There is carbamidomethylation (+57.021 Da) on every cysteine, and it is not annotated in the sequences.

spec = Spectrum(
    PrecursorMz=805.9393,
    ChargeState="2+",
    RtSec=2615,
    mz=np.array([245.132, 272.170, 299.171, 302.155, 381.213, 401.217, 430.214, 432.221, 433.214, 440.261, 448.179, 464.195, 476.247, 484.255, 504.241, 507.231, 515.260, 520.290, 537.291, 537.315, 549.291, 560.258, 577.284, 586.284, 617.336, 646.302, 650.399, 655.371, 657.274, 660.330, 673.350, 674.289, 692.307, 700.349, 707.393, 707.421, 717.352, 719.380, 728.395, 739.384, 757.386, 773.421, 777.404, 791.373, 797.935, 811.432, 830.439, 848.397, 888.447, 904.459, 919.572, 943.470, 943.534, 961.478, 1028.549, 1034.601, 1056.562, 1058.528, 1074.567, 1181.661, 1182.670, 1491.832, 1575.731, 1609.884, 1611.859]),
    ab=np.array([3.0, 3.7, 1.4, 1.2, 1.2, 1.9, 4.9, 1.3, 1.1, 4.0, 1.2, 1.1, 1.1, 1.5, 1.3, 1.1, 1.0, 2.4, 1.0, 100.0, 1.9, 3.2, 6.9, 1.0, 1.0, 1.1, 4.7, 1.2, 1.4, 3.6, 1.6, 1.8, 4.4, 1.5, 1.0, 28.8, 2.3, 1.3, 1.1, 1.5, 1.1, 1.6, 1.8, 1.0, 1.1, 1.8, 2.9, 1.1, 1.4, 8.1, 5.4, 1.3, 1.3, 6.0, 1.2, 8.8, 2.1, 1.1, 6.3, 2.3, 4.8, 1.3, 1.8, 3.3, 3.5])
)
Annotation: y2 272.170, y4 440.261, y5 537.315, y6 650.399, y7 707.421, y9 919.572, y10 1034.601, y11 1181.661, y12^2+ 655.371, b2 245.132, b3 302.155, b4 430.214, b5 577.284, b6 692.307, b8 904.459, b9 961.478, b10 1074.567, y5-NH3 520.290, b5-NH3 560.258, b9-H2O 943.470, b10-H2O 1056.562, LGQ internal 299.171
Shortlist:
#1 MLGQFDLVGIPPAPR [firm]
Modified residues: none
Chemical formula: C74H119N19O19S
Calculated monoisotopic mass: 1609.8650 Da
Explained intensity: 75%
Backbone bonds with an ion: 10 of 14
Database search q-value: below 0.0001
Source protein: Chaperone protein DnaK (dnaK, P20442)
Protein positions: 448-462
Neutral mass: 1609.864 Da
Residues whose order the peaks leave open: M1-L2, L7-V8, P12-A13, P14-R15

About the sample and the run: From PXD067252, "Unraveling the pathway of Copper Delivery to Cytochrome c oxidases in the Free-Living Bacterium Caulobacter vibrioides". organism=Caulobacter vibrioides NA1000. Conditions of this sample: strain: NA1000; material: whole cells. Peptides were generated by digestion with trypsin. These spectra were measured on timsTOF Pro.